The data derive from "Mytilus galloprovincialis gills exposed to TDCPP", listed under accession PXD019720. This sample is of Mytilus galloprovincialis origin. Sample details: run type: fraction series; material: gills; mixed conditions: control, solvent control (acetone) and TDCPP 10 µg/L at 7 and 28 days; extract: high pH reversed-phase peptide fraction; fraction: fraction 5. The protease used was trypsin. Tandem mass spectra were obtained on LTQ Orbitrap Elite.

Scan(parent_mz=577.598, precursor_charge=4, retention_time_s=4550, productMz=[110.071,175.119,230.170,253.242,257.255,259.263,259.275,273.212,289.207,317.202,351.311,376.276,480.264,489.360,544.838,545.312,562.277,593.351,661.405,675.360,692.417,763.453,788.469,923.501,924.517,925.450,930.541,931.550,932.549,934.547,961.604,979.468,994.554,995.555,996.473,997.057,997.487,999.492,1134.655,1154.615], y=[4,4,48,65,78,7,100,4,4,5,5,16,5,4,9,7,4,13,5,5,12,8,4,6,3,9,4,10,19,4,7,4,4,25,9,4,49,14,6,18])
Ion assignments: y1 = 376.276, b1 = 317.202, b3 = 545.312, y11-H2O++ = 930.541, a1 = 289.207, tag ion = 230.170
ID: [+229.1629]-SIDK[+229.1629]DGDGQISK[+229.1629]K[+229.1629] [fairly high, 90%]
PTMs: a TMT 6/10/11-plex tag on the N-terminus, a TMT 6/10/11-plex tag on K4, a TMT 6/10/11-plex tag on K12 and a TMT 6/10/11-plex tag on K13; Molecular formula: C89[13C]16H179N21[15N]4O31; Calculated monoisotopic mass: 2306.3617 Da; Bond coverage: 3 of 12; From protein: Sulfhydryl light chain (MGAL_10B003648, A0A8B6FBT9); Protein positions: 119-131; Measured neutral mass: 2306.363 Da; Residues whose order the peaks leave open: I2-D3, K4-K12